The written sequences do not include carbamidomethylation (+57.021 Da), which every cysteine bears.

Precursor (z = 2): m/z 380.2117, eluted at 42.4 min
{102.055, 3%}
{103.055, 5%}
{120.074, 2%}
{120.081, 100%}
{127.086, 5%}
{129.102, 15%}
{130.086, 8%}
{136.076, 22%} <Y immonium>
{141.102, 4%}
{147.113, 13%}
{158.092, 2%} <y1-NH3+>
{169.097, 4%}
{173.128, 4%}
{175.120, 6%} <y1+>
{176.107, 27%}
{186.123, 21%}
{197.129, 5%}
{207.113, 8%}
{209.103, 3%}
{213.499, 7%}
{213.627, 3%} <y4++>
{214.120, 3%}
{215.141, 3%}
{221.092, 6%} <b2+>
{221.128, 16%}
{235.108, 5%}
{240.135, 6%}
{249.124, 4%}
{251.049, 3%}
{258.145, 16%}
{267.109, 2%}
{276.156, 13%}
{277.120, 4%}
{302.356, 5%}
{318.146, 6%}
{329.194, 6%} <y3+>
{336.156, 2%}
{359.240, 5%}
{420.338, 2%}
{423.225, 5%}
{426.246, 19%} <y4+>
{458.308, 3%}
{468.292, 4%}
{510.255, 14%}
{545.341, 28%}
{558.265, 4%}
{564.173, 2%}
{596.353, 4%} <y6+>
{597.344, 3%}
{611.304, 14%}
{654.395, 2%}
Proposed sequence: YGLPPGR
P(correct): 90%
Other possibilities: nothing close
Mods: none | Calculated mass: 758.4075 Da | Cleavages seen: 5 of 6 | Protein match: Large ribosomal subunit protein mL38 (MRPL35, Q06678) | Protein positions: 354-360 | Protein's organism: Saccharomyces cerevisiae | Residues whose order the peaks leave open: P5-G6

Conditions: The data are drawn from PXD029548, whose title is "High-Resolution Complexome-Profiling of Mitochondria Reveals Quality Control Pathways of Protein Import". Sample species: Saccharomyces cerevisiae. Complexome profiling of yeast mitochondria: digitonin-solubilised mitochondrial protein assemblies were separated by blue native gel electrophoresis, the gel lane was cryo-sliced into 0.3 mm slices and each slice was analysed by quantitative LC-MS to build abundance-mass profiles for the mitochondrial proteome. The profiles were used to find assemblies and quality-control factors at the protein import gate. The sample: material: isolated mitochondria; extract: digitonin-solubilised protein complexes, blue native gel slice; fraction: gel slice 113. Digestion protease: trypsin. Acquisition was done on Orbitrap Exploris 480.